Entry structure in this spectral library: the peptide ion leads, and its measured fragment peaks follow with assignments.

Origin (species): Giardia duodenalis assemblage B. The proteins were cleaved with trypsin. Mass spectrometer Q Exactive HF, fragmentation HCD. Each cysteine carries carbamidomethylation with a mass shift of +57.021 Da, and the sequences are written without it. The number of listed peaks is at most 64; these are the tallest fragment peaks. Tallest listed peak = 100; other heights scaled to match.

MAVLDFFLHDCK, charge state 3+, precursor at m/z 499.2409
[104.045:5]
[104.053:80] (Imm-M)
[110.072:19] (Imm-H)
[120.081:82] (Imm-F)
[129.102:20] (y(1)-18)
[130.069:48]
[130.086:8] (y(1)-17)
[136.076:7]
[143.118:48] (internal AV-28)
[147.113:16] (y(1))
[157.097:4]
[157.134:5]
[158.064:11]
[169.134:5]
[171.113:35] (internal AV)
[173.128:4]
[175.090:100] (a(2))
[175.106:6]
[175.119:7]
[183.112:4]
[185.165:43] (internal VL-28)
[201.124:11] (internal LD-28)
[203.085:80] (b(2))
[203.106:5]
[213.160:15] (internal VL)
[229.118:17] (internal LD)
[233.165:5]
[235.109:18] (internal DF-28)
[253.094:16] (internal HD)
[263.103:12] (internal DF)
[267.150:12] (internal FF-28)
[280.119:5] (y(4)^2)
[289.134:6] (y(2)-18)
[290.119:6] (y(2)-17)
[295.146:5] (internal FF)
[302.154:14] (b(3))
[302.329:26]
[307.143:67] (y(2))
[328.188:14] (internal VLD)
[366.178:7] (internal LHD)
[376.188:8] (internal LDF)
[399.224:5] (internal AVLD)
[410.176:12]
[419.239:5]
[422.170:27] (y(3))
[483.729:16] (y(7)^2)
[513.247:5] (internal FLHD)
[518.313:6]
[541.238:21] (y(8)^2)
[559.229:53] (y(4))
[559.322:4]
[597.782:30] (y(9)^2)
[619.360:5]
[647.320:6] (y(10)^2)
[660.317:14]
[672.315:39] (y(5))
[775.345:11]
[819.382:33] (y(6))
[888.426:12]
[935.377:4]
[966.451:29] (y(7))
[1048.452:4]
[1081.478:48] (y(8))
[1194.554:20] (y(9))
Match probability: 99%